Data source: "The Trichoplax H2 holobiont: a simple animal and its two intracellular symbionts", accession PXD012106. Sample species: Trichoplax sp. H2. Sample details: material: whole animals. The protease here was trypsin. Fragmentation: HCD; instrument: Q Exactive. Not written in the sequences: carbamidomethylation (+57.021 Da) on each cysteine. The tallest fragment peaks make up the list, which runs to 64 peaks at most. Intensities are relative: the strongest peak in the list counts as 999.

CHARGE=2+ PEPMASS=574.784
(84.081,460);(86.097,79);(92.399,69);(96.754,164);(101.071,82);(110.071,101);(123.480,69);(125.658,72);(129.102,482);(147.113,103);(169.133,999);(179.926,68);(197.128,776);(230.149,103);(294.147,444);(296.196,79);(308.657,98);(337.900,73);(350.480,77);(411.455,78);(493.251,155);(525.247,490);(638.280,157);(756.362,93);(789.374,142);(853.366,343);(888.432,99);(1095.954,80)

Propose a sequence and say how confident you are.
VPVSQSAADM(+15.99)K
Probability correct: 99%

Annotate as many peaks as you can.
{"84.081": "K-NH3 immonium", "101.071": "Q immonium", "129.102": "y1-H2O", "147.113": "y1", "169.133": "a2", "197.128": "b2", "230.149": "y2-CH4SO", "294.147": "y2", "296.196": "b3", "493.251": "y10-CH4SO++", "525.247": "y10++", "638.280": "y6", "789.374": "y8-CH4SO", "853.366": "y8"}

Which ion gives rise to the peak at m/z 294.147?
That's y2 at m/z 294.147, in other words the last 2 residues (MK), charge 1+.

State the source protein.
Guanine nucleotide-binding protein subunit gamma (TRIADDRAFT_37130, B3RMM7, Trichoplax adhaerens), residues 24 to 34.

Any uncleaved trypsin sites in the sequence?
No missed sites.